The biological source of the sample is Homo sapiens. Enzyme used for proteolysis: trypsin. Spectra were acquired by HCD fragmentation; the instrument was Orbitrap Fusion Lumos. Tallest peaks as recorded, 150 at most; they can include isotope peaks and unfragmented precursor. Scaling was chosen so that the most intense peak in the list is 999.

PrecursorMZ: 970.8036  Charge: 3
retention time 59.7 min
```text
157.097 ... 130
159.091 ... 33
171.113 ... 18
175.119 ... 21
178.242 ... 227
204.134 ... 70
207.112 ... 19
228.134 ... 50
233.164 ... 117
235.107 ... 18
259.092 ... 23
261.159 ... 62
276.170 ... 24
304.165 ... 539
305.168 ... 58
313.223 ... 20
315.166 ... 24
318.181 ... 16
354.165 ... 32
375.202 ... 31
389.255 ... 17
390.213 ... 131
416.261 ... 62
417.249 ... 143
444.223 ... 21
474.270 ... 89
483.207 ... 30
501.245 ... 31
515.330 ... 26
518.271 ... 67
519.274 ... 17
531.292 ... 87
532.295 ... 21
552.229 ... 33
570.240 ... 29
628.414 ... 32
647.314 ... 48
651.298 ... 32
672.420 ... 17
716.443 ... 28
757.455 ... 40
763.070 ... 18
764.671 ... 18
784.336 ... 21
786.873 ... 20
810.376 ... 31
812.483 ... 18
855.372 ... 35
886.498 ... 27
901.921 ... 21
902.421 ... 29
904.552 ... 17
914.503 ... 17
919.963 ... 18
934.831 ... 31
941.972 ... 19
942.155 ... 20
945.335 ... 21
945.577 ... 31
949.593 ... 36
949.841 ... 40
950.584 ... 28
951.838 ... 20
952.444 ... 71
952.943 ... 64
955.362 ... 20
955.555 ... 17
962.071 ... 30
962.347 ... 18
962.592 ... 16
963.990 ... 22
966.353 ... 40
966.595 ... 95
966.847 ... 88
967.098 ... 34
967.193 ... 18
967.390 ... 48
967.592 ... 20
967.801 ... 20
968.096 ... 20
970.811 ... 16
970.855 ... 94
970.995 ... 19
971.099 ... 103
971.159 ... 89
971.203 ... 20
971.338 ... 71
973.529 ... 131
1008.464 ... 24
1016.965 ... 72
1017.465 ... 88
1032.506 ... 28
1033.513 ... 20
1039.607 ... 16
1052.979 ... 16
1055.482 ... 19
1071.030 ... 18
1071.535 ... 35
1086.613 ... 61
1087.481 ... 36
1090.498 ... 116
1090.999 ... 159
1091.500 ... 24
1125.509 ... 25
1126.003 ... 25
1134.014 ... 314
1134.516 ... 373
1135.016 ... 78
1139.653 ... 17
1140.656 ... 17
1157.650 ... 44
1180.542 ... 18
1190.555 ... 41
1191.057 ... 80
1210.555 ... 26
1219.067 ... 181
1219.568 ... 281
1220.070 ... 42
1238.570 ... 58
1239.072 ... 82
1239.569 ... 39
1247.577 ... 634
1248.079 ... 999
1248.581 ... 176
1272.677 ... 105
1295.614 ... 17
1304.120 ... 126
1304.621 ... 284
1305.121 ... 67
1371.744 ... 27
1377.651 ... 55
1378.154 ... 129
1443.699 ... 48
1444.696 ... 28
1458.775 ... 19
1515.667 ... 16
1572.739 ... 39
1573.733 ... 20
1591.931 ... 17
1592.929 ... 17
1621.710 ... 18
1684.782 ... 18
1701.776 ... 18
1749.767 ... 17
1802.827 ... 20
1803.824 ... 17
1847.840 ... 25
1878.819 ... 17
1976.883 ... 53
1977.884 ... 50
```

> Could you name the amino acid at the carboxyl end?
Lysine (K).

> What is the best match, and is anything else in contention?
[+43.0058]-LFIGGLSFETTEESLRNYYEQWGK, high

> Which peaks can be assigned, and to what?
{"1248.079": "y21++ isotope", "1247.577": "y21++", "304.165": "b2+", "1134.516": "y18++ isotope", "1134.014": "y18++", "1304.621": "y22++ isotope", "1219.568": "y20++ isotope", "1219.067": "y20++", "1248.581": "y21++ 2nd isotope", "1090.999": "y17++ isotope", "417.249": "b3+", "390.213": "y3+", "157.097": "b1+", "1378.154": "y23++ isotope", "1304.120": "y22++", "233.164": "internal FI-CO", "1090.498": "y17++", "474.270": "b4+", "1017.465": "y16++ isotope", "531.292": "b5+", "1239.072": "y21-H2O++ isotope", "1191.057": "y19++ isotope", "1135.016": "y18++ 2nd isotope", "1016.965": "y16++", "952.444": "y15++", "204.134": "y2+", "518.271": "y4+", "1305.121": "y22++ 2nd isotope", "952.943": "y15++ isotope", "261.159": "internal FI", "305.168": "b2+ isotope", "1238.570": "y21-H2O++", "1377.651": "y23++", "228.134": "internal IGG", "647.314": "y5+", "1443.699": "y11+", "1220.070": "y20++ 2nd isotope", "1190.555": "y19++", "1239.569": "y21-H2O++ 2nd isotope", "1572.739": "y12+", "1087.481": "y8+", "159.091": "immonium W", "375.202": "internal FIGG", "810.376": "y6+", "501.245": "y4-NH3+", "902.421": "y14++ isotope", "1444.696": "y11+ isotope", "1210.555": "y20-NH3++", "1126.003": "y18-NH3++ isotope", "1125.509": "y18-NH3++", "276.170": "a2+", "1091.500": "y17++ 2nd isotope", "315.166": "internal GGLS", "259.092": "internal EE", "901.921": "y14++", "532.295": "b5+ isotope", "1802.827": "y14+", "786.873": "y12++", "1573.733": "y12+ isotope", "207.112": "internal SF-CO", "235.107": "internal SF", "171.113": "internal IG", "1701.776": "y13+", "519.274": "y4+ isotope", "1803.824": "y14+ isotope", "1295.614": "y22-NH3++", "389.255": "a3+", "318.181": "internal FIG"}

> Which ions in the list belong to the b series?
b1, b2, b3, b4 and b5.

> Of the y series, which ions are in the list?
y2, y3, y4, y5, y6, y8, y11, y12, y13, y14, y15, y16, y17, y18, y19, y20, y21, y22 and y23.

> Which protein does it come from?
Heterogeneous nuclear ribonucleoproteins A2/B1 (HNRNPA2B1, P22626), residues 23 to 46.

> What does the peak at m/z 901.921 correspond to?
m/z 901.921, ion y14++, the last 14 residues (TEESLRNYYEQWGK), charge 2+.